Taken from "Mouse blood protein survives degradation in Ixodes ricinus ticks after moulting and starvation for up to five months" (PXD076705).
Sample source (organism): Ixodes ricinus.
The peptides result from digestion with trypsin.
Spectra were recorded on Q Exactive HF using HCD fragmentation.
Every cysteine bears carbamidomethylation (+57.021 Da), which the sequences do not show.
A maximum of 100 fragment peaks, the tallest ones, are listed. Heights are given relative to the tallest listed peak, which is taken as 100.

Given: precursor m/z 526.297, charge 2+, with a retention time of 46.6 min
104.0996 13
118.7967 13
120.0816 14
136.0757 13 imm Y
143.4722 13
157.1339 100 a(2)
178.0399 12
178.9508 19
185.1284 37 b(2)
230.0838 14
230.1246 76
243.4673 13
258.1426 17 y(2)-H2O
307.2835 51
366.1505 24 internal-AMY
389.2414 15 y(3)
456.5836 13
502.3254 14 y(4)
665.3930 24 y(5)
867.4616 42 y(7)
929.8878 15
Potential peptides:
1) AIAMYLLEK - 99%
Mods: none
Calculated mass: 1050.5784 Da
Share of listed intensity explained: 52%
Observed mass: 1050.579 Da